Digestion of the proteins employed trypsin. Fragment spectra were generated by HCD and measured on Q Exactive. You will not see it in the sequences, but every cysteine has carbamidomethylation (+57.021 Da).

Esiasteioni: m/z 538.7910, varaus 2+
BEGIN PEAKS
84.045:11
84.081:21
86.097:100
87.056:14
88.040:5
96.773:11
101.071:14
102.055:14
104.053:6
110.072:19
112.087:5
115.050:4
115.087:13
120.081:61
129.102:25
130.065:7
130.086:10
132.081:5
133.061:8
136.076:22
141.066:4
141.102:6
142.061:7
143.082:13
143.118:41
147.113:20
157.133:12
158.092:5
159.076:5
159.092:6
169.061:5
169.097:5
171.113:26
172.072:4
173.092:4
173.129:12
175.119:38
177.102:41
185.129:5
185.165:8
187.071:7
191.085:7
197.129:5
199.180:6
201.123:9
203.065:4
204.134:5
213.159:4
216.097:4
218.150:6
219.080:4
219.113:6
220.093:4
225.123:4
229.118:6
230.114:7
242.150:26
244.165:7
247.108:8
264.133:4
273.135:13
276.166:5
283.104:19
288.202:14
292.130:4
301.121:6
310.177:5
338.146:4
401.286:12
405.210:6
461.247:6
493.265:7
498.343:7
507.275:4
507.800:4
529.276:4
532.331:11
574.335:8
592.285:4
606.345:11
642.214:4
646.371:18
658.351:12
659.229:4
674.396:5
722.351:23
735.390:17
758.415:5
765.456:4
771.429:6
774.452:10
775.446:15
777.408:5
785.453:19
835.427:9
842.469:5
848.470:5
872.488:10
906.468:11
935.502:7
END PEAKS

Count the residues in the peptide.
10 amino acid residues.

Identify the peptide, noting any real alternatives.
GIALGM[Oxidation]IETR
How sure: 0.99
Also possible: none

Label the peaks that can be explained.
86.097 is L/I immonium | 143.118 is a2 | 175.119 is y1 | 242.150 is b3 | 171.113 is b2 | 722.351 is y6 | 102.055 is E immonium | 658.351 is y6-CH4SO | 84.045 is E-H2O immonium | 906.468 is y8 | 835.427 is y7 | 405.210 is y3 | 104.053 is M immonium | 112.087 is R-NH3 immonium | 842.469 is y8-CH4SO | 276.166 is y2 | 158.092 is y1-NH3

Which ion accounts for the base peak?
m/z 86.097, ion L/I immonium, the immonium ion of leucine or isoleucine.

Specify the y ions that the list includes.
y1, y2, y3, y6, y7 and y8.

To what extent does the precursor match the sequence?
m/z (calc) = 538.7921; error = -2.0 ppm.

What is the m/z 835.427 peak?
Identity of m/z 835.427: y7 - the last 7 residues (LGMIETR), charge 1+.